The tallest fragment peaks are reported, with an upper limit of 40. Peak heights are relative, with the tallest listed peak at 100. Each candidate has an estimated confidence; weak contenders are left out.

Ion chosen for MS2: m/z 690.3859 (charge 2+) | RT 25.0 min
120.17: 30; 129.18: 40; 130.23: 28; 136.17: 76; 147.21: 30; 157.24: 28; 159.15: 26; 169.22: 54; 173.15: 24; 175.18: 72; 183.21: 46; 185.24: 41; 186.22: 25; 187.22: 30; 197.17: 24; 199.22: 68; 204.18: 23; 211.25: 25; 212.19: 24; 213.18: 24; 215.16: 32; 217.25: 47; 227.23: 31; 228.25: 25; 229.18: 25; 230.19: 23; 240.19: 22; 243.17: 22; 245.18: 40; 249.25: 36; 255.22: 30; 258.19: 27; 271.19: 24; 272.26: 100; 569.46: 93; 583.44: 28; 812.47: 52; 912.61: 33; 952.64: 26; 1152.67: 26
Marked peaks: [(175.18, "y1"), (952.64, "y8"), (583.44, "y10++"), (215.16, "b2"), (157.24, "y1-H2O"), (197.17, "b2-H2O"), (187.22, "a2"), (255.22, "b3-NH3 or y2-NH3"), (272.26, "y2 or b3")]
Peptide candidates:
  VN(deam)GRPLELVEPR, 50%
  VQQLVKEFFGGK, 15%
More than one peptide fits the precursor and some of the fragments.

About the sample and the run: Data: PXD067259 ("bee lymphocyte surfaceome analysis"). This one is from Apis mellifera. The study maps the cell surface proteome (surfaceome) of honey bee hemocytes to catalogue proteins that mediate immune cell interactions. Hemocytes were shaved with trypsin to release surface peptides, which were analysed by shotgun proteomics alongside transcriptomics. The sample: material: hemocytes; extract: cell-surface tryptic shaving peptides. The protease used was trypsin. The spectra come from Orbitrap Exploris 240, and fragmentation was by HCD. MS2 resolution: low (0.5 m/z tolerance).